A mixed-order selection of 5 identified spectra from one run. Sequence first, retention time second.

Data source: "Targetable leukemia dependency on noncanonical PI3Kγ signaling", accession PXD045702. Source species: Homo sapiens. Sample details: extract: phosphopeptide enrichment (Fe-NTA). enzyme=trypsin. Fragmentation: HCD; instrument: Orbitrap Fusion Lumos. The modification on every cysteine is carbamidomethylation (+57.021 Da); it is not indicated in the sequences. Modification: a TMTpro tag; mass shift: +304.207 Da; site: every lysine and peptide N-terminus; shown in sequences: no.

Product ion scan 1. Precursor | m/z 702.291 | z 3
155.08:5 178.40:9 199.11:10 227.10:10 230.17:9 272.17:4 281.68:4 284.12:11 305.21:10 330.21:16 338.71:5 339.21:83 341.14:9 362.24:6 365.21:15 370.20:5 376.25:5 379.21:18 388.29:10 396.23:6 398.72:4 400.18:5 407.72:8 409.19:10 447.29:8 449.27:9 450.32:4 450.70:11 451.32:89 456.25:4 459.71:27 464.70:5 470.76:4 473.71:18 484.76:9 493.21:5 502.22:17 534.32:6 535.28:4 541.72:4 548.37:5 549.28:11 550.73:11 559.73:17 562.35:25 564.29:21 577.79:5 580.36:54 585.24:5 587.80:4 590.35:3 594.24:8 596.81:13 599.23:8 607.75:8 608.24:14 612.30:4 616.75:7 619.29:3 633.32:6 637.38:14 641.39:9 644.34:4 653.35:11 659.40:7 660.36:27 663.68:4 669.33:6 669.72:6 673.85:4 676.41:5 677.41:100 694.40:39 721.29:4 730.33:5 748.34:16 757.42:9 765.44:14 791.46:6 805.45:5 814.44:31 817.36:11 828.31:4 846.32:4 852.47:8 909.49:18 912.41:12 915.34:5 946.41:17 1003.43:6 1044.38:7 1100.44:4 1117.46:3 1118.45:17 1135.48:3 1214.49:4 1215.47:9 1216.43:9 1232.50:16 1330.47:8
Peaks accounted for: [(451.32, "y1 +K"), (580.36, "y2 +E"), (677.41, "y3 +P"), (339.21, "y3++"), (791.46, "y4 +N"), (396.23, "y4++"), (362.24, "b1 +G"), (449.27, "b2 +S"), (564.29, "b3 +D"), (846.32, "b5 +S(+79.97)D"), (562.35, "y2-H2O"), (281.68, "y2-H2O++"), (659.40, "y3-H2O"), (330.21, "y3-H2O++"), (633.32, "b4-H3PO4"), (748.34, "b5-H3PO4"), (828.31, "b5-H2O"), (915.34, "b6-H3PO4"), (1044.38, "b7-H3PO4"), (1216.43, "b9-H3PO4"), (1330.47, "b10-H3PO4"), (341.14, "internal-NPE"), (305.21, "cleaved tag")]
Candidate: GSDS(+79.97)DS(+79.97)EGDNPEK
Certainty: 0.99
Could also be: none
Eluted at 15.8 min

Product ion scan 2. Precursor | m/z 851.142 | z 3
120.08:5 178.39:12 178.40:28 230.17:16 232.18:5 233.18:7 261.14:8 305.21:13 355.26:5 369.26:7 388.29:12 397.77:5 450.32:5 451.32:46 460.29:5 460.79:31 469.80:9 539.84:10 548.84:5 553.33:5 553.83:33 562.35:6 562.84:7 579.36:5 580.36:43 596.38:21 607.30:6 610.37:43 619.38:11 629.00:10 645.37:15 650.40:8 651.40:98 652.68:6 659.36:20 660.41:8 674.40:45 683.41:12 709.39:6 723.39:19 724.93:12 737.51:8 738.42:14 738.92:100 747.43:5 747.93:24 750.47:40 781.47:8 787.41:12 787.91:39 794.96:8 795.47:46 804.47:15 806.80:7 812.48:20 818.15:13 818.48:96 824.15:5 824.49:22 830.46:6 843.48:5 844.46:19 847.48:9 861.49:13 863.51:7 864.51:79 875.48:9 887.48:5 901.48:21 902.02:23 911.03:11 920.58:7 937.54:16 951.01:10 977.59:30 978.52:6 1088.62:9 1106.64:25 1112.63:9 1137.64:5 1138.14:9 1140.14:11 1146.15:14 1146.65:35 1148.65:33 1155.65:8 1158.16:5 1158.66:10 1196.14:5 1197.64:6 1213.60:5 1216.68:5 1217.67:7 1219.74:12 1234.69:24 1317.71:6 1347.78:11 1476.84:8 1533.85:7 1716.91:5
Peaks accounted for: [(451.32, "y1 +K"), (580.36, "y2 +E"), (651.40, "y3 +A"), (750.47, "y4 +V"), (864.51, "y5 +N"), (977.59, "y6 +I"), (1106.64, "y7 +E"), (1234.69, "y8 +Q"), (1347.78, "y9 +I"), (1533.85, "y10 +W"), (737.51, "b1 +K"), (369.26, "b1++"), (397.77, "b2++ +G"), (1317.71, "b6"), (659.36, "b6++"), (723.39, "b7++ +Q"), (787.91, "b8++ +E"), (844.46, "b9++ +I"), (901.48, "b10++ +N"), (951.01, "b11++ +V"), (562.35, "y2-H2O"), (847.48, "y5-NH3"), (1088.62, "y7-H2O"), (1216.68, "y8-H2O"), (1217.67, "y8-NH3"), (830.46, "y12-H3PO4++"), (1716.91, "y13-H3PO4"), (920.58, "b4-H3PO4"), (460.79, "b4-H3PO4++"), (1219.74, "b6-H3PO4"), (610.37, "b6-H3PO4++"), (1476.84, "b8-H3PO4"), (738.92, "b8-H3PO4++"), (795.47, "b9-H3PO4++"), (902.02, "b11-H3PO4++"), (937.54, "b12-H3PO4++"), (818.48, "precursor-H3PO4+++"), (305.21, "cleaved tag")]
Candidate: KGGS(+79.97)WIQEINVAEK
Certainty: 0.99
Could also be: none
Eluted at 86.1 min

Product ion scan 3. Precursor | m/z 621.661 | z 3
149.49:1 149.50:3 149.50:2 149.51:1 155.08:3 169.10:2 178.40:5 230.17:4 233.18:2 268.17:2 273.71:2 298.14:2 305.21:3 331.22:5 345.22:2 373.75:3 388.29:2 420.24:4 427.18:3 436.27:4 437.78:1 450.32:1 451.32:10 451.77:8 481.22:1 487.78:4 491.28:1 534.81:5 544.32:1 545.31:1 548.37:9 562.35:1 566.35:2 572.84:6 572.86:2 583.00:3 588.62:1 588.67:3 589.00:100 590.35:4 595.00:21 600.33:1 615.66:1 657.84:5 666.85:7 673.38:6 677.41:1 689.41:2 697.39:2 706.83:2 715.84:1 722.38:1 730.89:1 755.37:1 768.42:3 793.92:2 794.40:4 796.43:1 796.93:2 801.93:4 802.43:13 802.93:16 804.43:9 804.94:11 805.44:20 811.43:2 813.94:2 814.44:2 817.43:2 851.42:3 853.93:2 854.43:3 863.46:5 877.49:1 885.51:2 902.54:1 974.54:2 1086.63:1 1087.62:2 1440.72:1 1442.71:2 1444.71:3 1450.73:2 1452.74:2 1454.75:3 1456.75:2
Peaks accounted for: [(451.32, "y1 +K"), (566.35, "y2 +D"), (697.39, "y3 +M"), (481.22, "y5++ +PS(+79.97)"), (722.38, "y10++"), (420.24, "b1 +D"), (491.28, "b2 +A"), (590.35, "b3 +V"), (689.41, "b4 +V"), (902.54, "b6 +GR"), (451.77, "b6++"), (706.83, "b10++"), (863.46, "y5-H3PO4"), (673.38, "y10-H3PO4++"), (885.51, "b6-NH3"), (534.81, "b8-H3PO4++"), (600.33, "b9-H3PO4++"), (657.84, "b10-H3PO4++"), (562.35, "a3"), (589.00, "precursor-H3PO4+++"), (615.66, "precursor-H2O+++"), (305.21, "cleaved tag")]
Candidate: DAVVGRPS(+79.97)MDK
Certainty: 0.99
Could also be: none
Eluted at 30.8 min

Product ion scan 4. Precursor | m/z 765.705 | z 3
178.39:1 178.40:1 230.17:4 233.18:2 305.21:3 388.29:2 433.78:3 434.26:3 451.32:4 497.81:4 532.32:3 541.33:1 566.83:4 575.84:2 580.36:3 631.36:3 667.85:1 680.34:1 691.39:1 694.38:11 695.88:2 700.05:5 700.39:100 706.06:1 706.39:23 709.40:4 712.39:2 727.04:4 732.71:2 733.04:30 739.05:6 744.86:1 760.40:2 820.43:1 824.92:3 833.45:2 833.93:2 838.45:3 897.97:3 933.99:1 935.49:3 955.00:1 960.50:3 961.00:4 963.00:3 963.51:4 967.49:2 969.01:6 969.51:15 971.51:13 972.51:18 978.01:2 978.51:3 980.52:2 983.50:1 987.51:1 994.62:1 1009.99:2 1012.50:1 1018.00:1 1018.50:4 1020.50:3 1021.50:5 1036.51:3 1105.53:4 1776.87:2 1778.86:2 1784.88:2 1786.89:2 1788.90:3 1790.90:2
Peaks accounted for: [(451.32, "y1 +K"), (580.36, "y2 +E"), (709.40, "y3 +E"), (838.45, "y4 +E"), (967.49, "y5 +E"), (434.26, "b1 +E"), (433.78, "b2++ +K"), (994.62, "b3 +Q"), (497.81, "b3++"), (691.39, "y3-H2O"), (820.43, "y4-H2O"), (1036.51, "y6-H3PO4"), (532.32, "b4-H3PO4++"), (680.34, "b6-H3PO4++"), (744.86, "b7-H3PO4++"), (733.04, "precursor-H3PO4+++"), (305.21, "cleaved tag")]
Candidate: EKQS(+79.97)S(+79.97)EEEEK
Certainty: 0.99
Could also be: none
Eluted at 16.7 min

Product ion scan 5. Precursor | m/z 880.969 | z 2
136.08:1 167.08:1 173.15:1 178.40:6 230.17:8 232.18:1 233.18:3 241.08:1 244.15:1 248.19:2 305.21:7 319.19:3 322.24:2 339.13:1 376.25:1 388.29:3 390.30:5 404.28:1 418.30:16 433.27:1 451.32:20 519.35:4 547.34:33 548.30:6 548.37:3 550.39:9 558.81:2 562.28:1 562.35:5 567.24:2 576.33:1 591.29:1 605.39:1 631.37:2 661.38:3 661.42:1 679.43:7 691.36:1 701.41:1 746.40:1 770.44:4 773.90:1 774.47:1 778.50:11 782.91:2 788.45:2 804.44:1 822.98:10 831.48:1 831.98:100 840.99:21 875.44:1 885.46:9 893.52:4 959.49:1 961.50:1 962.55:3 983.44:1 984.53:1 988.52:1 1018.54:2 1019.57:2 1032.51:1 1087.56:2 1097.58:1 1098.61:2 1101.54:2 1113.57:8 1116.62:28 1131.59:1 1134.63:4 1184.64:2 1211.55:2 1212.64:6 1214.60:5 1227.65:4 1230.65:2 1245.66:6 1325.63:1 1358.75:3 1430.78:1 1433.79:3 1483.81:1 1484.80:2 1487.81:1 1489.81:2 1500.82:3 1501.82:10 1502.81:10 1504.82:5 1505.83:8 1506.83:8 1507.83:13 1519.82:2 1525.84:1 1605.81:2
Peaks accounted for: [(451.32, "y1 +K"), (550.39, "y2 +V"), (679.43, "y3 +E"), (778.50, "y4 +V"), (893.52, "y5 +D"), (1214.60, "y8 +PGS(+79.97)"), (418.30, "b1 +L"), (547.34, "b2 +E"), (701.41, "b4 +PG"), (983.44, "b6 +S(+79.97)D"), (1211.55, "b8 +VE"), (661.42, "y3-H2O"), (962.55, "y6-H3PO4"), (1019.57, "y7-H3PO4"), (1116.62, "y8-H3PO4"), (558.81, "y8-H3PO4++"), (1245.66, "y9-H3PO4"), (1325.63, "y9-H2O"), (770.44, "b5-H3PO4"), (885.46, "b6-H3PO4"), (984.53, "b7-H3PO4"), (1113.57, "b8-H3PO4"), (1212.64, "b9-H3PO4"), (390.30, "a1"), (519.35, "a2"), (831.98, "precursor-H3PO4++"), (305.21, "cleaved tag")]
Candidate: LEPGS(+79.97)DVEVK
Certainty: 0.99
Could also be: none
Eluted at 53.3 min